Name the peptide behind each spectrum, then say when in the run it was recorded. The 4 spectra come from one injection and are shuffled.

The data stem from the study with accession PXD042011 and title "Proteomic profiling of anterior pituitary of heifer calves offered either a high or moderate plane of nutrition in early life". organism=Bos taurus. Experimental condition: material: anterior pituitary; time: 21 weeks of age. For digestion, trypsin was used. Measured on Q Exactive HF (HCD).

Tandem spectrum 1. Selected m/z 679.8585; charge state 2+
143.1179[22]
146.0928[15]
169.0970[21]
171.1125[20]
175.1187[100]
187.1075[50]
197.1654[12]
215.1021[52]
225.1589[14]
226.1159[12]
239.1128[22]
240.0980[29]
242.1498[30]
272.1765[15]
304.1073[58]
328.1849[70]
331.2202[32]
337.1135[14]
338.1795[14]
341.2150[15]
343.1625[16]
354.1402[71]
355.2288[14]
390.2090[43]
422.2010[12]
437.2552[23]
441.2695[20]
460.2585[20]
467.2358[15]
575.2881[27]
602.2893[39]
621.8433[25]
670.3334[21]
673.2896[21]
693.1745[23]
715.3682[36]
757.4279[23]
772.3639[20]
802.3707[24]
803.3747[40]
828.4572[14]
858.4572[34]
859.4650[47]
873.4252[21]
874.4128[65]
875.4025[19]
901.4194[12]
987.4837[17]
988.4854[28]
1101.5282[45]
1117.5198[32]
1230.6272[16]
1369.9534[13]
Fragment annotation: 175.1187 (y1), 390.2090 (y4), 602.2893 (y6), 715.3682 (y7), 1117.5198 (y10), 988.4854 (y9), 757.4279 (b6), 828.4572 (y8), 225.1589 (b2-NH3)
First choice: KLEC[Carbamidomethyl]ILPDGTGR (prob. 99%)
Recorded at 35.1 min

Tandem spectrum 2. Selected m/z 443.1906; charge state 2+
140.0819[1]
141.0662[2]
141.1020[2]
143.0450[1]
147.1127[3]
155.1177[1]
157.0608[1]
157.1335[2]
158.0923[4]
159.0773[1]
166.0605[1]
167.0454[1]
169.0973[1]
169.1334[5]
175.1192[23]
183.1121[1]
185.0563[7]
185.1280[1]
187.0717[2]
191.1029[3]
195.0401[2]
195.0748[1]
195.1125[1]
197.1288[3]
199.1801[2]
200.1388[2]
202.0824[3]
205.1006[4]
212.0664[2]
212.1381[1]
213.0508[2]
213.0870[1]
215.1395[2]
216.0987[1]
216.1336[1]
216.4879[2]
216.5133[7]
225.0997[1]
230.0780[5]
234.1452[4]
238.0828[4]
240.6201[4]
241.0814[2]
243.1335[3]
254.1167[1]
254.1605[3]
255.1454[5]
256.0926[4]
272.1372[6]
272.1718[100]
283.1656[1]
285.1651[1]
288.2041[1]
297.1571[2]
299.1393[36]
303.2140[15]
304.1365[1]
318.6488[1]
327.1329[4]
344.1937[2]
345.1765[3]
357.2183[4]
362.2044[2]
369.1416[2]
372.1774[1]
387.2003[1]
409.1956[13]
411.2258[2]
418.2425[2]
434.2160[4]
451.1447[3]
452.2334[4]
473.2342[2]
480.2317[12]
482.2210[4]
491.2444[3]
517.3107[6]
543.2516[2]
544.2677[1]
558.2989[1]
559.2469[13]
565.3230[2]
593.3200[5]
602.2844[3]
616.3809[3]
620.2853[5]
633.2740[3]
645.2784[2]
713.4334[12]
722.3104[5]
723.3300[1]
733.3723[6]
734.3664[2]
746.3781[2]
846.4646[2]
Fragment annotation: 272.1718 (y2), 299.1393 (a2), 175.1192 (y1), 559.2469 (y5), 255.1454 (y2-NH3), 722.3104 (y6), 327.1329 (b2), 158.0923 (y1-NH3), 451.1447 (int(YGDD)), 254.1605 (y2-H2O), 387.2003 (y3), 213.0870 (int(DP))
First choice: YYGDDPR (prob. 95%)
Likely interfering peptide: RDHALLEEQSK, 3+, precursor 442.57. Ions: 147.1127 (y1), 234.1452 (y2), 272.1372 (b2), 362.2044 (y3), 409.1956 (b3), 480.2317 (b4), 491.2444 (y4), 593.3200 (b5), 620.2853 (y5), 733.3723 (y6)
Recorded at 14.5 min

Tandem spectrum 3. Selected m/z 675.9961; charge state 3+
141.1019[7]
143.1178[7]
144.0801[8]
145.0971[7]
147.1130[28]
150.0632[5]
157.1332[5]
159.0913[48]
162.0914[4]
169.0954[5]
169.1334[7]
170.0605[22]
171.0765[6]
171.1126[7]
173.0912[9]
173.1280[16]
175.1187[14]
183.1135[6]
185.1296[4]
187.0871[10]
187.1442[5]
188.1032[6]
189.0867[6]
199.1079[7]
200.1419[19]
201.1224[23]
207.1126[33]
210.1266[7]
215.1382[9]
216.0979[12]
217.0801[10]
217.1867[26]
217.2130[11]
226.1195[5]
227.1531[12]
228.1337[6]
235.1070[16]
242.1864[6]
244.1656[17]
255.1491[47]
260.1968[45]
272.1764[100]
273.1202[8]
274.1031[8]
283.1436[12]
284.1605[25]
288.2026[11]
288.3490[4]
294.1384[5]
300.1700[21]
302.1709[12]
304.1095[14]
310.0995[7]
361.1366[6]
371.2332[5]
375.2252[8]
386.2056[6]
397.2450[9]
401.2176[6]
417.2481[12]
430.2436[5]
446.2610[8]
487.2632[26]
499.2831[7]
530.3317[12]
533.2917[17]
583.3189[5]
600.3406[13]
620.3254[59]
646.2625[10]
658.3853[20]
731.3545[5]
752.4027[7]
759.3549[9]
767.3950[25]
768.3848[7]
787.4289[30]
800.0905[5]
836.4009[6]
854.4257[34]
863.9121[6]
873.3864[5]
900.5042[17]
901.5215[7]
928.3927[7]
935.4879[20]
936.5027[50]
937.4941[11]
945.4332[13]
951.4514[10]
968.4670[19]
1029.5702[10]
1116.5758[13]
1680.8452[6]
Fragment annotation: 272.1764 (a2), 620.3254 (y6), 159.0913 (imm(W)), 260.1968 (y2), 854.4257 (y8), 147.1130 (y1), 767.3950 (y7), 300.1700 (b2), 968.4670 (y9), 533.2917 (y5), 945.4332 (b8), 951.4514 (y9-NH3), 446.2610 (y4), 375.2252 (y3), 274.1031 (int(SAD)), 242.1864 (y2-H2O), 401.2176 (b3), 863.9121 (y16++), 361.1366 (int(SSAD)), 583.3189 (b5-NH3)
First choice: WITAKDDDLNSFSSADLK (prob. 99%)
Recorded at 57.9 min

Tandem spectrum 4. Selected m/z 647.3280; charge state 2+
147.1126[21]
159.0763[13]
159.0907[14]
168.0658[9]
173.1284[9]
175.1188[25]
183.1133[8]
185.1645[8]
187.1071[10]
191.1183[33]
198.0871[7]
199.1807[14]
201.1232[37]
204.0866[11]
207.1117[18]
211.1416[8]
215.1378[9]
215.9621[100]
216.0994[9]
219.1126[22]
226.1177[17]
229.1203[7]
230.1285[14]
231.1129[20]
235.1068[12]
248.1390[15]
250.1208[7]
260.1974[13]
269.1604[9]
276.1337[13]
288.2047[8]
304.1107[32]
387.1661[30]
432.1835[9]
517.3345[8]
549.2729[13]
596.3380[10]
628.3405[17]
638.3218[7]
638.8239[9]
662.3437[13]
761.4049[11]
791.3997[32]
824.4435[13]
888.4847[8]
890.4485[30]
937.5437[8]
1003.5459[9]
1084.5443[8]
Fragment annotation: 791.3997 (y6), 387.1661 (b3-NH3), 890.4485 (y7), 147.1126 (y1), 248.1390 (a2), 662.3437 (y5), 549.2729 (y4), 276.1337 (b2), 260.1974 (y2), 638.8239 (precursor-NH3++), 638.3218 (precursor-H2O++)
First choice: QFQVELC[Carbamidomethyl]ELK (prob. 99%)
Recorded at 59.9 min